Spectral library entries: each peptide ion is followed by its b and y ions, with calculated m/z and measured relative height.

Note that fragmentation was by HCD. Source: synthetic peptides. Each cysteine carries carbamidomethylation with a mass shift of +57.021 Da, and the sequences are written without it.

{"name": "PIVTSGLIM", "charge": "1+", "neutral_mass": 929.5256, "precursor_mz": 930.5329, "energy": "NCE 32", "data": {"211.144": [10000, "b2"], "263.142": [1100, "y2"], "310.213": [7700, "b3"], "411.260": [3899, "b4"], "498.292": [1200, "b5"], "555.314": [6201, "b6"], "621.328": [500, "y6"], "668.398": [6001, "b7"], "781.482": [1500, "b8"]}}

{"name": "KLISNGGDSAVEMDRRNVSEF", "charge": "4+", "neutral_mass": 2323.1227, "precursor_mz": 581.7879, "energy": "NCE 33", "data": {"166.086": [3201, "y1"], "242.186": [700, "b2"], "278.676": [200, "b5++"], "307.187": [700, "b6++"], "355.270": [2300, "b3"], "382.161": [200, "y3"], "436.727": [200, "b9++"], "442.302": [900, "b4"], "454.241": [3501, "y7++"], "511.754": [200, "y8++"], "556.345": [600, "b5"], "577.275": [1700, "y9++"], "613.367": [500, "b6"], "641.796": [5000, "y10++"], "670.388": [500, "b7"], "691.330": [10000, "y11++"], "720.355": [300, "b20+++"], "726.849": [5498, "y12++"], "751.373": [300, "y6"], "770.365": [6001, "y13++"], "785.415": [1100, "b8"], "827.878": [2600, "y14++"], "856.389": [1100, "y15++"], "872.447": [400, "b9"], "884.900": [1000, "y16++"], "907.474": [300, "y7"], "941.921": [200, "y17++"], "943.484": [300, "b10"]}}

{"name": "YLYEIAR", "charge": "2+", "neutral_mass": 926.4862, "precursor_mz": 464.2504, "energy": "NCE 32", "data": {"175.119": [1300, "y1"], "246.156": [500, "y2"], "277.155": [1300, "b2"], "359.240": [1899, "y3"], "488.283": [2400, "y4"], "651.346": [10000, "y5"], "764.430": [1700, "y6"]}}

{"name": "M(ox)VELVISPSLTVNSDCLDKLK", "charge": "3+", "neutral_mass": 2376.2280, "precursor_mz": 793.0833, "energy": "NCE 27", "data": {"147.113": [1031, "y1"], "247.111": [6494, "b2"], "260.197": [619, "y2"], "376.154": [7627, "b3"], "388.292": [721, "y3"], "489.238": [4536, "b4"], "503.319": [309, "y4"], "546.771": [515, "y9++"], "588.306": [2371, "b5"], "596.306": [412, "y10++"], "646.829": [412, "y11++"], "701.390": [721, "b6"], "746.887": [412, "y13++"], "776.433": [1031, "y6"], "788.422": [515, "b7"], "795.414": [8145, "y14++"], "838.930": [8867, "y15++"], "891.460": [515, "y7"], "895.472": [10000, "y16++"], "945.006": [6494, "y17++"], "972.507": [515, "b9"], "978.492": [1031, "y8"], "1001.548": [5361, "y18++"], "1066.069": [5669, "y19++"], "1085.591": [412, "b10"], "1092.535": [2474, "y9"], "1115.604": [619, "y20++"], "1191.604": [1237, "y10"], "1292.651": [1649, "y11"], "1492.768": [309, "y13"], "1589.820": [1237, "y14"], "1676.852": [928, "y15"], "1789.936": [206, "y16"]}}

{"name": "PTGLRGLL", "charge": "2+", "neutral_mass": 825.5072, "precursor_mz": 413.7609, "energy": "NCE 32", "data": {"132.102": [400, "y1"], "199.108": [500, "b2"], "458.309": [300, "y4"], "571.393": [300, "y5"], "582.336": [200, "b6"], "628.414": [5400, "y6"], "695.420": [400, "b7"], "729.462": [10000, "y7"]}}

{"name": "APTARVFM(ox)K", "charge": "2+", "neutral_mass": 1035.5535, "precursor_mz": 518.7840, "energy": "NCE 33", "data": {"147.113": [3101, "y1"], "169.097": [2100, "b2"], "270.145": [500, "b3"], "294.148": [1300, "y2"], "372.214": [200, "b7++"], "434.739": [500, "y7++"], "441.217": [500, "y3"], "445.731": [500, "b8++"], "483.266": [10000, "y8++"], "497.283": [1100, "b5"], "540.285": [300, "y4"], "596.352": [1000, "b6"], "696.386": [600, "y5"], "743.420": [2200, "b7"], "767.423": [2000, "y6"], "868.471": [5698, "y7"], "890.455": [1500, "b8"], "965.524": [1100, "y8"]}}

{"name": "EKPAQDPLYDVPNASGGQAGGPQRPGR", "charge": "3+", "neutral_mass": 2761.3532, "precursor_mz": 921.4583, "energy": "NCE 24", "data": {"669.320": [2000, "b6"], "753.880": [1333, "y16++"], "803.414": [3332, "y17++"], "860.927": [667, "y18++"], "942.459": [667, "y19++"], "1047.527": [10000, "y21++"], "1105.041": [2000, "y22++"], "1157.547": [667, "b10"], "1169.070": [667, "y23++"], "1253.115": [5334, "y25++"]}}